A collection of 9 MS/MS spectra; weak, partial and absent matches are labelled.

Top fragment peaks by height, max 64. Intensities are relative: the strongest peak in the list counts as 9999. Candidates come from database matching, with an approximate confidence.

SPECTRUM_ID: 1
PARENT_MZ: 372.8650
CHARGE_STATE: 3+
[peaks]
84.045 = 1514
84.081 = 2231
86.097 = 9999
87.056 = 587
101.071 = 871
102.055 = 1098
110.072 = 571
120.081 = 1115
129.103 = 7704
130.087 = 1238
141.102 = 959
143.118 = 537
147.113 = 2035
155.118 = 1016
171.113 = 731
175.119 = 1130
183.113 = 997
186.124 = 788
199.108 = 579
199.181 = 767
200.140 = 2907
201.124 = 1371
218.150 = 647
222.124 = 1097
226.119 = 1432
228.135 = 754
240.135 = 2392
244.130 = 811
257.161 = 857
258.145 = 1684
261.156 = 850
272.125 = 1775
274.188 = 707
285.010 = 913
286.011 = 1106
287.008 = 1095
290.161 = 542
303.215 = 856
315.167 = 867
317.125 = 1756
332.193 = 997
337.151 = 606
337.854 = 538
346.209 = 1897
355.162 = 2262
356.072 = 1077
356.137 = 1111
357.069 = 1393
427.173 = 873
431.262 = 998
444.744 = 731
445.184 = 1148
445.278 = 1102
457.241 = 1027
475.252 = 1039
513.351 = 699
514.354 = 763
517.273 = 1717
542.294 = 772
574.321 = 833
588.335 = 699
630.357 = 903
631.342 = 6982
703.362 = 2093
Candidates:
1. N(+0.98)IGKDLEAQK (confidence 80%)
2. NIGKDLEAQK at M+1 (confidence 10%)
Labelled peaks (best match):
mz,ion
84.045,immonium E-H2O
84.081,immonium K-NH3
86.097,immonium L/I
101.071,immonium Q
102.055,immonium E
129.103,y1-H2O
130.087,y1-NH3
147.113,y1
199.108,b4-NH3²⁺
201.124,a2
257.161,y2-H2O
258.145,a3
346.209,y3
444.744,y8²⁺
457.241,y4-H2O
475.252,y4
588.335,y5
703.362,y6

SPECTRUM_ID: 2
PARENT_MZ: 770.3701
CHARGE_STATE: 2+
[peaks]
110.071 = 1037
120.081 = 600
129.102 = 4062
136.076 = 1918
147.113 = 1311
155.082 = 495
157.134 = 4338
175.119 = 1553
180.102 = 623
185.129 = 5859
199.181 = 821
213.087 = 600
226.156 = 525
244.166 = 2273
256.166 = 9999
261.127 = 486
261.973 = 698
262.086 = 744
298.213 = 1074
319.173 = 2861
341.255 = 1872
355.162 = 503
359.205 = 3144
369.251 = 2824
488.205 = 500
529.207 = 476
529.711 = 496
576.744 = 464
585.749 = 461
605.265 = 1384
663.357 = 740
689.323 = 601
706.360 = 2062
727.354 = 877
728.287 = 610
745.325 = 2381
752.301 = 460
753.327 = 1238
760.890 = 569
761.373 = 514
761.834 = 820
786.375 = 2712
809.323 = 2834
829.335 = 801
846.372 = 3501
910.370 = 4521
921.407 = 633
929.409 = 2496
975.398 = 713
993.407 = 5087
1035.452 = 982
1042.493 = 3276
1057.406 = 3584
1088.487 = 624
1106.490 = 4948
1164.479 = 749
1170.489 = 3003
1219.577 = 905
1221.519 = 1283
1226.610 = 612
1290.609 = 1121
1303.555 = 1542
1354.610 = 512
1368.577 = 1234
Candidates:
1. AIAIIM(+15.99)TGM(+15.99)GNDGSR at M+1 (confidence 99%)
Backbone bonds with an ion: 10 of 14
Labelled peaks:
mz,ion
157.134,a2
175.119,y1
185.129,b2
256.166,b3
261.127,internal IM(+15.99)
262.086,internal GM(+15.99)G
298.213,internal IAI
319.173,y3
341.255,a4
369.251,b4
529.207,y10²⁺
529.711,y10²⁺ 13C
576.744,y11-H2O²⁺
585.749,y11²⁺
605.265,y6
745.325,y8-CH4SO
752.301,y7
809.323,y8
846.372,y9-CH4SO
910.370,y9
993.407,y10-CH4SO
1057.406,y10
1106.490,y11-CH4SO
1170.489,y11
1219.577,y12-CH4SO
1290.609,y13-CH4SO
1354.610,y13

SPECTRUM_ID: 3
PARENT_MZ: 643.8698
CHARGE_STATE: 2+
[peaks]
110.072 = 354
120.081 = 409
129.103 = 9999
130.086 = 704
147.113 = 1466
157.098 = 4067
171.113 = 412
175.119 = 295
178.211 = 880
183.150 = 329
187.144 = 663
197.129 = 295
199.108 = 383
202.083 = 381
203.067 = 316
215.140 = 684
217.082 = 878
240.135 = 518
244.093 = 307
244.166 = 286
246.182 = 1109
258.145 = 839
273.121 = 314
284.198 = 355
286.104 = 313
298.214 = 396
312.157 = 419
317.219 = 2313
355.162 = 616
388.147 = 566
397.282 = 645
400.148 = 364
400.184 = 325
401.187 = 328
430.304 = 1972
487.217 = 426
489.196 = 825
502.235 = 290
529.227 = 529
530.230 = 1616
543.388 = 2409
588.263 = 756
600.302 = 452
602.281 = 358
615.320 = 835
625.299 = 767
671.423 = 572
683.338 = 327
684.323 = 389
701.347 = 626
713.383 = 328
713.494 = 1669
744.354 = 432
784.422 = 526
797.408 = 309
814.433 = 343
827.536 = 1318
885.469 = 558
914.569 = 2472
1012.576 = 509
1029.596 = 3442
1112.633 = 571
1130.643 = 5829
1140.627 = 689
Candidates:
1. (+42.01)-ITDSNAVLLAVK at M+1 (confidence 90%)
Backbone bonds with an ion: 10 of 11
Labelled peaks:
mz,ion
129.103,y1-H2O
130.086,y1-NH3
147.113,y1
246.182,y2
273.121,internal SNA
284.198,internal AVL
298.214,internal LLA
317.219,y3
388.147,internal DSNA
397.282,internal AVLL
430.304,y4
543.388,y5
713.494,y7
827.536,y8
914.569,y9
1012.576,y10-NH3
1029.596,y10
1112.633,y11-H2O
1130.643,y11

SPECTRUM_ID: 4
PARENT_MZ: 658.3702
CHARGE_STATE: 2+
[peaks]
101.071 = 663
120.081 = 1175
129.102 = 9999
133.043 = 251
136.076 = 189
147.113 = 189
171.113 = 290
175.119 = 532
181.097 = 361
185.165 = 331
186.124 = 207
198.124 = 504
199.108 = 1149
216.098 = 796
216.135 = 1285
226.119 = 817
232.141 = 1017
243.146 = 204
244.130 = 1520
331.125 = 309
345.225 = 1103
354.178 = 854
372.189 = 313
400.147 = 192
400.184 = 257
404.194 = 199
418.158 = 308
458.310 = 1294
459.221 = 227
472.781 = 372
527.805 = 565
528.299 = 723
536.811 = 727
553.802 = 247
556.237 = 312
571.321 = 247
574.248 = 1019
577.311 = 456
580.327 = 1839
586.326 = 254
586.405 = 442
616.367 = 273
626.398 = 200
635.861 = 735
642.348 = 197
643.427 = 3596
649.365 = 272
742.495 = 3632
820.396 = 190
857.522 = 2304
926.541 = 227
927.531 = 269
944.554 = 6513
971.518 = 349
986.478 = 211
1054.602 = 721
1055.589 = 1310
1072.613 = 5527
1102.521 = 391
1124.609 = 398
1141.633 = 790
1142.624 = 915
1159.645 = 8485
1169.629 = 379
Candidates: none found

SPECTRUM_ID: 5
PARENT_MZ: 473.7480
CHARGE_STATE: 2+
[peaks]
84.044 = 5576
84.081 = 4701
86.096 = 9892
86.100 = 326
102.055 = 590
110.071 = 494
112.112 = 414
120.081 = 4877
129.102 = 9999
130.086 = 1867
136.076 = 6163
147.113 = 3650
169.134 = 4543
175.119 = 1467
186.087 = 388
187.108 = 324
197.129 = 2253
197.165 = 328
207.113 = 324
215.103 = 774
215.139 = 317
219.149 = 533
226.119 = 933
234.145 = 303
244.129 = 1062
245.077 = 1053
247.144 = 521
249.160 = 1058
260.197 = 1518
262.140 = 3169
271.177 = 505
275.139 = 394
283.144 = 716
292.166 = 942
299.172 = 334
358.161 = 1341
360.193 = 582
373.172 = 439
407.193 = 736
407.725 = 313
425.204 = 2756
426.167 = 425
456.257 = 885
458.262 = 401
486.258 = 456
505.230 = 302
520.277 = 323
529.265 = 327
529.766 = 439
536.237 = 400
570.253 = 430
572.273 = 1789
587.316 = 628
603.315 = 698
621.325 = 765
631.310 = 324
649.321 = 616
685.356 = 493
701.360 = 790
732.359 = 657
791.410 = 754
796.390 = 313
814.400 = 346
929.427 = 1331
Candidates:
1. KN(+0.98)NVDN(+0.98)IK (confidence 75%)
2. KN(+0.98)NVDNIK at M+1 (confidence 15%)
3. KN(+0.98)N(+0.98)VDNIK (confidence 5%)
Labelled peaks (best match):
mz,ion
84.081,immonium K-NH3
86.096,immonium L/I
129.102,y1-H2O
130.086,y1-NH3
147.113,y1
226.119,b2-H2O
244.129,b2
260.197,y2
572.273,b5
685.356,y6-H2O

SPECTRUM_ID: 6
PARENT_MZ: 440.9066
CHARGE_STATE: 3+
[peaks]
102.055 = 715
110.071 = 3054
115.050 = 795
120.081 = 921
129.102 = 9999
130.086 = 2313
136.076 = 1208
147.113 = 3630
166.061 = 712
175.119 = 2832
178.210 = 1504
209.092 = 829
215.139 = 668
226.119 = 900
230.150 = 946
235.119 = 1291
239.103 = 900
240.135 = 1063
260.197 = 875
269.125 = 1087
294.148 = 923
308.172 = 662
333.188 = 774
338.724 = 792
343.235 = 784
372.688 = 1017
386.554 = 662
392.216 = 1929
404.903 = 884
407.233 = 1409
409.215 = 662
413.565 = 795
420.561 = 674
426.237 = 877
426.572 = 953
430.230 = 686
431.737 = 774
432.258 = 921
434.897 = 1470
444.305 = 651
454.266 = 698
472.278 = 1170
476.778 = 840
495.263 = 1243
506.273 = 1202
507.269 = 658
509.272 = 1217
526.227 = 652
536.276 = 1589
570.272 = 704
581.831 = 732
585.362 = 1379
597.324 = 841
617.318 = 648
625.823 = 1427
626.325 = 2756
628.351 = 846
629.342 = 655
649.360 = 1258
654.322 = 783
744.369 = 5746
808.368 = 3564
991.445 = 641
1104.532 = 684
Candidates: none found

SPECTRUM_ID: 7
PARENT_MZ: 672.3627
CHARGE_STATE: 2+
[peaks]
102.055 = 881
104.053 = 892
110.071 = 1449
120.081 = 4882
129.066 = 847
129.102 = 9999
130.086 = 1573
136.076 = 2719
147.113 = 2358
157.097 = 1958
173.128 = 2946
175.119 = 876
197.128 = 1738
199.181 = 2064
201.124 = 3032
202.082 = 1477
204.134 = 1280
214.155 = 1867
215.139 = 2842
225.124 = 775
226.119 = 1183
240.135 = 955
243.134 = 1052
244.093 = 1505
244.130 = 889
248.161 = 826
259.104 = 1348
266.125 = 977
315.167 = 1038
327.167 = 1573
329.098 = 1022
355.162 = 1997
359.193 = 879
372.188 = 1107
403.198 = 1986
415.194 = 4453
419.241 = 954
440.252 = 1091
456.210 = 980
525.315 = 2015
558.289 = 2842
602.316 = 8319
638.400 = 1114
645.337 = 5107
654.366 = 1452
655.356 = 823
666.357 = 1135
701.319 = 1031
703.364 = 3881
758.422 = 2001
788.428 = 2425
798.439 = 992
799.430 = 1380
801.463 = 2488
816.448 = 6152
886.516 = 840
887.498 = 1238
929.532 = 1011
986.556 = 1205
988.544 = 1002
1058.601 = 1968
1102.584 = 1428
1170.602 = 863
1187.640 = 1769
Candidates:
1. (+42.01)-LSN(+0.98)GILTPQETK (confidence 70%)
2. (+42.01)-LSNGILTPQETK at M+1 (confidence 20%)
Labelled peaks (best match):
mz,ion
102.055,immonium E
129.102,y1-H2O
130.086,y1-NH3
147.113,y1
215.139,a2
225.124,b2-H2O
243.134,b2
248.161,y2
327.167,internal TPQ
355.162,internal PQE
359.193,y3-H2O
440.252,internal LTPQ
456.210,internal TPQE
602.316,y5
703.364,y6
798.439,y7-H2O
816.448,y7
929.532,y8
986.556,y9
1170.602,y11-H2O

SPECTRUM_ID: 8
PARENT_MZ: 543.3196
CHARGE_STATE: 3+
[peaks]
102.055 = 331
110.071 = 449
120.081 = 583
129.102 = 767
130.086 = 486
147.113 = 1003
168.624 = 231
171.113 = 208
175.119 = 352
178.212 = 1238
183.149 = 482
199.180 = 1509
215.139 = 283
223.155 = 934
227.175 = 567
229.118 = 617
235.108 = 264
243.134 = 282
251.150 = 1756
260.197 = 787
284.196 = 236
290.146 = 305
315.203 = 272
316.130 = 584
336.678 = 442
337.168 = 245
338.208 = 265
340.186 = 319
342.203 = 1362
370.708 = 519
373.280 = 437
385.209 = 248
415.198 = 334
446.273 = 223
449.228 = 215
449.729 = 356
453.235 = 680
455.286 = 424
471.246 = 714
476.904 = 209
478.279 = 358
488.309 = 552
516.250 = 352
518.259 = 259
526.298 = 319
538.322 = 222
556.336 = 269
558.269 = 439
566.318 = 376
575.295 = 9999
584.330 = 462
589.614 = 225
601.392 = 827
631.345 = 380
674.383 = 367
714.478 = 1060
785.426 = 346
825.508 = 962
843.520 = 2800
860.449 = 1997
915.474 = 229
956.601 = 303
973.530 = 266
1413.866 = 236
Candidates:
1. LN(+0.98)LLKSEN(+0.98)IDILIK (confidence 90%)
Backbone bonds with an ion: 8 of 13
Labelled peaks:
mz,ion
102.055,immonium E
129.102,y1-H2O
130.086,y1-NH3
147.113,y1
229.118,b2
260.197,y2
342.203,b3
373.280,y3
449.228,b8-NH3²⁺
455.286,b4
601.392,y5
714.478,y6

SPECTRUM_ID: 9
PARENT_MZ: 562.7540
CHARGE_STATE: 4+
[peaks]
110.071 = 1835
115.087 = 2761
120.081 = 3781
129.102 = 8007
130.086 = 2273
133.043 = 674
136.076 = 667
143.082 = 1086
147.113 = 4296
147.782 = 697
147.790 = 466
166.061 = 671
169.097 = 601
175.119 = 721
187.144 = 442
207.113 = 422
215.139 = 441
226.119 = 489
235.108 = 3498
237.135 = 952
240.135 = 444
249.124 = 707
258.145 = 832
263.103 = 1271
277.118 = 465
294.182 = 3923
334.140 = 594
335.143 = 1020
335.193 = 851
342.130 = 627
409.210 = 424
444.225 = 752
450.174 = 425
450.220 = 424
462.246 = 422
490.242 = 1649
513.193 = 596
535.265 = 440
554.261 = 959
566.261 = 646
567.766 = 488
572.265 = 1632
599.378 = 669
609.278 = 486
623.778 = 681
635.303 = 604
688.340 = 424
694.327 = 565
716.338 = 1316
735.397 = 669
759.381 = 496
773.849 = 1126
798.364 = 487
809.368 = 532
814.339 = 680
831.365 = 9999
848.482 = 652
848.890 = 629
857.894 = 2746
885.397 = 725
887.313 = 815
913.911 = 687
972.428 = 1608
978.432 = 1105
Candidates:
1. (+42.01)-VDFEPAGKDHHSSGGSFDTSK at M+1 (confidence 99%)
Backbone bonds with an ion: 10 of 20
Labelled peaks:
mz,ion
110.071,immonium H
120.081,immonium F
129.102,y1-H2O
130.086,y1-NH3
147.113,y1
226.119,internal PAG
335.193,y3
450.220,y4
572.265,y17³⁺
623.778,y12²⁺
773.849,y15²⁺
798.364,y8
809.368,y16²⁺
848.890,y17-H2O²⁺
857.894,y17²⁺
885.397,y9
913.911,y18-NH3²⁺
972.428,y10

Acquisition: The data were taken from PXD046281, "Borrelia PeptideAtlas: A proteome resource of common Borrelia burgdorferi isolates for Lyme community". The specimen is from Borreliella burgdorferi. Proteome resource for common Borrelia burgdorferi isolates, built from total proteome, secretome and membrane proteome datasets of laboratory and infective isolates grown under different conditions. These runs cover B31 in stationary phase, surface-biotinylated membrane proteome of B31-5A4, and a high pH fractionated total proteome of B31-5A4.